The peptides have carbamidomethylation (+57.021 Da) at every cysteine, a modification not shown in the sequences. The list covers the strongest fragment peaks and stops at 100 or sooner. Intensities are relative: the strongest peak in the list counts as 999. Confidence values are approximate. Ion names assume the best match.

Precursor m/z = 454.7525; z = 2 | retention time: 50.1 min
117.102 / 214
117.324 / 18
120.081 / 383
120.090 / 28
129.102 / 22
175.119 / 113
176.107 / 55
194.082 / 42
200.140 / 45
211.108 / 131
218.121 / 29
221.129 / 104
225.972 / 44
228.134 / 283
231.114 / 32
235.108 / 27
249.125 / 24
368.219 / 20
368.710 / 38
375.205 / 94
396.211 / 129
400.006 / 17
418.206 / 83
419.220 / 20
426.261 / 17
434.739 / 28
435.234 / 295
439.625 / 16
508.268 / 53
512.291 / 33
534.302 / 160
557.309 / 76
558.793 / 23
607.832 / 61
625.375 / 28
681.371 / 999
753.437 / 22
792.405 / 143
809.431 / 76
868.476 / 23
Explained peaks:
y1 +R: 175.119
y3 +PY: 435.234
y4 +V: 534.302
y5 +F: 681.371
y6 +Q: 809.431
b2 +VQ: 228.134
b3 +F: 375.205
y3-NH3: 418.206
y6-NH3: 792.405
b2-NH3: 211.108
a2: 200.140
immonium F: 120.081
Rank 1: VQFVPYR (confident)
Modifications: none
Error: -1.3 ppm
Explained intensity: 69%
Bonds covered: 5 of 6
Specificity: one end was not made by the enzyme

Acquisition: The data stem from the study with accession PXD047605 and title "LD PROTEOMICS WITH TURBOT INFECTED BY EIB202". Derived from Scophthalmus maximus. Conditions of this sample: material: liver lipid droplets; time: 48 hours post-injection; treatment: PBS injection (control). Cleaved with trypsin. Instrument: Q Exactive HF, HCD.